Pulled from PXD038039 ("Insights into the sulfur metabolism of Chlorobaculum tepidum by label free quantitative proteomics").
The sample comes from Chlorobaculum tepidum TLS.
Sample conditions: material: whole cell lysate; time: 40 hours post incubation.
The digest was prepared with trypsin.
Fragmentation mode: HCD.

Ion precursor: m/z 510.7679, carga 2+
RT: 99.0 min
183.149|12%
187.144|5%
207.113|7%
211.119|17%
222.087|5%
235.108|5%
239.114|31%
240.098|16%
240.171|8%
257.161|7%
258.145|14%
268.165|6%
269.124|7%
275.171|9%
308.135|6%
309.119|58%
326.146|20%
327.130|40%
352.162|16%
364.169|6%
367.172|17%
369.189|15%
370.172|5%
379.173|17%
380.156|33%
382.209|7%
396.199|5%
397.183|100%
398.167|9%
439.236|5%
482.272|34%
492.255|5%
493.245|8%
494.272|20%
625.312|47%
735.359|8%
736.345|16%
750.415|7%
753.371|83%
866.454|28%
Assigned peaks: 753.371 y6 | 625.312 y5 | 866.454 y7 | 494.272 y4 | 736.345 y6-NH3 | 735.359 y6-H2O | 240.171 a3 | 268.165 b3
First choice: GPIQMTFAR
Assignment confidence: confident
Chemical formula: C45H73N13O12S | Calculated mass: 1019.5222 Da | Protein match: CRISPR-associated protein, TM1801 family (CT1132, Q8KDC2) | Taxon: Chlorobaculum tepidum | Observed mass: 1019.521 Da | Order not shown by the fragments: G1-P2, T6-R9